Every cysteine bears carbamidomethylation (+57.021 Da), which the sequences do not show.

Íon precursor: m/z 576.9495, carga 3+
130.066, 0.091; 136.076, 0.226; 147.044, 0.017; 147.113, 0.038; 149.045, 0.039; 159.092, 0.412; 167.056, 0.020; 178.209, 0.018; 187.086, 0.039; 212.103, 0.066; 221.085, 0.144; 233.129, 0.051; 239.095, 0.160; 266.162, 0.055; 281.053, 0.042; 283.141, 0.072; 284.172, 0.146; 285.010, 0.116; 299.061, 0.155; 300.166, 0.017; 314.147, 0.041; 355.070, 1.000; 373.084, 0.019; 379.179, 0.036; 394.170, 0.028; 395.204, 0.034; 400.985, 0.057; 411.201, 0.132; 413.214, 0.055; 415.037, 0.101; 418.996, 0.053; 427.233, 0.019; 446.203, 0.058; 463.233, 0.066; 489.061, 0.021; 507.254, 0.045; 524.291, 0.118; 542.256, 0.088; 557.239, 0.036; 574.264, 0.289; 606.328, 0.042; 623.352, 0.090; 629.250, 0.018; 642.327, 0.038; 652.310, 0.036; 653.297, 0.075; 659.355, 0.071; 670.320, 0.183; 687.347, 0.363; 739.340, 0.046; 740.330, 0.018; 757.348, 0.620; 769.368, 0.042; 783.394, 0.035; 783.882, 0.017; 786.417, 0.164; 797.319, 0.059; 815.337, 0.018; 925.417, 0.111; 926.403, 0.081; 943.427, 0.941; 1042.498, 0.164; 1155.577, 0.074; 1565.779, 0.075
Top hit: YPNAQLVWSQEEHK (prob. 99%)
Calculated mass: 1727.8267 Da
Intensity explained: 66%
Bond coverage: 11 of 13
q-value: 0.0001
Precursor neutral mass: 1727.827 Da
Interpreted peaks: 943.427 y7 | 757.348 y6 | 159.092 imm(W) | 687.347 b6 | 574.264 b5 | 136.076 imm(Y) | 670.320 y5 | 786.417 b7 | 1042.498 y8 | 284.172 y2 | 411.201 internal-PNAQ | 925.417 y7-H2O | 623.352 internal-PNAQLV | 542.256 y4 | 926.403 y7-NH3 | 1565.779 y13 | 653.297 y5-NH3 | 1155.577 y9 | 283.141 internal-PNA | 659.355 a6 | 212.103 internal-PN | 446.203 b4 | 266.162 y2-H2O | 413.214 y3 | 233.129 a2 | 739.340 y6-H2O | 314.147 internal-NAQ | 642.327 y10²⁺ | 147.113 y1 | 557.239 b5-NH3 | 652.310 y5-H2O | 379.179 y6²⁺ | 783.394 y13²⁺ | 395.204 y3-H2O | 427.233 internal-NAQL | 740.330 y6-NH3

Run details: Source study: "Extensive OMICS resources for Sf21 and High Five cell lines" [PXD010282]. Species listed for the study: Spodoptera frugiperda and Trichoplusia ni. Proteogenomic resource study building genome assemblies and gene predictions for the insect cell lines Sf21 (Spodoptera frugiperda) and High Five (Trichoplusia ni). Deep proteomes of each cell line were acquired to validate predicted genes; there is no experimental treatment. Experimental condition: strain: High Five; material: cells; extract: tryptic peptides, high pH reversed-phase prefractionated; method: MaxQuant Andromeda peak list, HCD FTMS. Digested with trypsin. Charge deconvolution was applied to those fragments whose charge was readable.